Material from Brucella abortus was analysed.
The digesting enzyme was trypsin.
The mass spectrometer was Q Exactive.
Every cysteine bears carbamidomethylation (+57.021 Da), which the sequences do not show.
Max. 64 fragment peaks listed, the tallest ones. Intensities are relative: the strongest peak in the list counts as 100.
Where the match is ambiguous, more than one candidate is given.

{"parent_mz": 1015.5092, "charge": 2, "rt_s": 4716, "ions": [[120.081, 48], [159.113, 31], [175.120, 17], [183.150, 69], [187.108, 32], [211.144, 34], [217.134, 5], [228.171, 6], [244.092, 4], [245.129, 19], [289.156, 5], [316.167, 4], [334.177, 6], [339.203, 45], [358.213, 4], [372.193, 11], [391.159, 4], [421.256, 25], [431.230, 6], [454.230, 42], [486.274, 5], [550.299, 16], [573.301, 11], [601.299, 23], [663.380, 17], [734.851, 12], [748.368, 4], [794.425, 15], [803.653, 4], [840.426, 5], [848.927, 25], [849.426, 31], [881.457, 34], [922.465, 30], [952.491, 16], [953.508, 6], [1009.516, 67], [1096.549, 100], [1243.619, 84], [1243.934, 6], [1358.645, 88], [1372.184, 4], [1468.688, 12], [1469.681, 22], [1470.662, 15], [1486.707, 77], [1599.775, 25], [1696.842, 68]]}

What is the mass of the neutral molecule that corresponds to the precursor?
Neutral mass: 2029.004 Da; formula: (m/z − 1.00728) × 2.

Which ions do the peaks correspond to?
imm. F = 120.08; a2 = 159.11; y1 = 175.12; internal PI-CO = 183.15; b2 = 187.11; internal PI = 211.14; internal FP-CO = 217.13; internal QD = 244.09; internal FP = 245.13; b3-H2O = 316.17; b3 = 334.18; internal PIQ = 339.20; internal FPI = 358.21; y3 = 421.26; b4 = 431.23; internal PIQD = 454.23; internal FPIQ = 486.27; y4 = 550.30; internal PIQDF = 601.30; y5 = 663.38; y13-H2O 2+ = 734.85; y6 = 794.43; y15 2+ = 848.93; y15 2+ 13C = 849.43; y7 = 881.46; y16 2+ = 922.47; y8 = 952.49; y9 = 1009.52; y10 = 1096.55; y11 = 1243.62; y12 = 1358.65; y13-H2O = 1468.69; y13-NH3 = 1469.68; y13 = 1486.71; y14 = 1599.78; y15 = 1696.84

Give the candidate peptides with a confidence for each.
SVFPIQDFSGASMLEFVR
Reliability: firm